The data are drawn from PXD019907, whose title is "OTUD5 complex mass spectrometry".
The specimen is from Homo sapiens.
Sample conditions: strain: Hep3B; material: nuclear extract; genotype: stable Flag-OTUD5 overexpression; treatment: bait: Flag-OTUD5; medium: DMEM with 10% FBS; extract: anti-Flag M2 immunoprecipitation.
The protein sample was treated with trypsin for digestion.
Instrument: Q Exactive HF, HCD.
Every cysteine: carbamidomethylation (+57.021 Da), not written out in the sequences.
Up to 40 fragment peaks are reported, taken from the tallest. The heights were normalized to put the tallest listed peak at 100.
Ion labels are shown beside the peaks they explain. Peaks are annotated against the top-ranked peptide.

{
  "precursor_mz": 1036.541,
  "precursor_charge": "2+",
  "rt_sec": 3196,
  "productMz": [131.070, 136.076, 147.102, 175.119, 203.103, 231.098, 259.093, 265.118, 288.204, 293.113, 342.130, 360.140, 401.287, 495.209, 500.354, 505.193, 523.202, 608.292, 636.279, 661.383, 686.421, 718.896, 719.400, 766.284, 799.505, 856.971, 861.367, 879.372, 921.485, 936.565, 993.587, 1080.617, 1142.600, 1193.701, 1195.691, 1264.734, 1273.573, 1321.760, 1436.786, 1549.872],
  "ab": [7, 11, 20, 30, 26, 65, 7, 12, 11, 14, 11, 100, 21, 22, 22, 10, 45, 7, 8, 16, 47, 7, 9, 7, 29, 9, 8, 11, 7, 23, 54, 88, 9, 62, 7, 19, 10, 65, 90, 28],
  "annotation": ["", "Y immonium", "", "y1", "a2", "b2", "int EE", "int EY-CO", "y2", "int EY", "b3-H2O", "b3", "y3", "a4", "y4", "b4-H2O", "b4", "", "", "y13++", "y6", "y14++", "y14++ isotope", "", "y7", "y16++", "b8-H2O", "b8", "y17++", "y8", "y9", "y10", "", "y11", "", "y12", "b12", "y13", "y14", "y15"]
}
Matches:
- TEEYIDGALSGHLGEVLIR	99%
Monoisotopic mass: 2071.0586 Da | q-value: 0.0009 | From protein: Small nuclear ribonucleoprotein F (SNRPF, P62306) | Location: 47-65 | Cleavage: one end was not made by the enzyme